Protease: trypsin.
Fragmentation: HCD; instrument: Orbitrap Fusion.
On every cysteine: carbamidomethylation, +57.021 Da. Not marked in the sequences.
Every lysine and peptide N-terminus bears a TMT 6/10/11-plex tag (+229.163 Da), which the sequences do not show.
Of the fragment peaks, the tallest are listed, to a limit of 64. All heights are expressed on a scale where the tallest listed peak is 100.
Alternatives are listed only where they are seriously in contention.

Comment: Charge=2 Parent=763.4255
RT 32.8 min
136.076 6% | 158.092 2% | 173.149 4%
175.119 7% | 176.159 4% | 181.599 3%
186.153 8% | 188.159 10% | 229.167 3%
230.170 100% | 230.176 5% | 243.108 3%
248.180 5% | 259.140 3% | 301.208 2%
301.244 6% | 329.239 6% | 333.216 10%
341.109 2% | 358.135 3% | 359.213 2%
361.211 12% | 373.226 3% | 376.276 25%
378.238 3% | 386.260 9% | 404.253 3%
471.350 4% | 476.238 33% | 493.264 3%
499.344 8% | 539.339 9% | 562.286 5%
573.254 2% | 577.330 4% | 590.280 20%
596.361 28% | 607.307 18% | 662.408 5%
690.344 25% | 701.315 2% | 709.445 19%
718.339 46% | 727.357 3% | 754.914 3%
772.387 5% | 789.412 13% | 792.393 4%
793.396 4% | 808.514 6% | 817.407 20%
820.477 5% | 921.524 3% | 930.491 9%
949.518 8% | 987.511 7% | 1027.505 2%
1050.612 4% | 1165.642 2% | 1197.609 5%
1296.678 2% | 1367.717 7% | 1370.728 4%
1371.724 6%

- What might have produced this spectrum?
  MDNQVLGYK
Probability correct: 0.99
Other candidates: none in contention

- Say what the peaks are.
  Imm-Y 136.076 | intact tag 230.170 | int. NQ 243.108 | a1 333.216 | int. DNQ 358.135 | b1 361.211 | y1 376.276 | b2 476.238 | y2 539.339 | a3 562.286 | b3-17 573.254 | b3 590.280 | y3 596.361 | a4 690.344 | b4-17 701.315 | y4 709.445 | b4 718.339 | precursor-17^2+ 754.914 | a5 789.412 | y5 808.514 | b5 817.407 | b6 930.491 | b7 987.511 | y7 1050.612 | y8 1165.642

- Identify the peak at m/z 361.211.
  The peak at m/z 361.211 comes from b1, that is, the first residue (M), charge 1+.

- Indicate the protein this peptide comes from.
  Dematin actin binding protein (Dmtn, A0A8I6AT61), residues 34 to 42; the same sequence is also encoded elsewhere (other genes: 1).

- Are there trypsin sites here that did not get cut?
  No missed sites.

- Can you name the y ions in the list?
  y1, y2, y3, y4, y5, y7 and y8.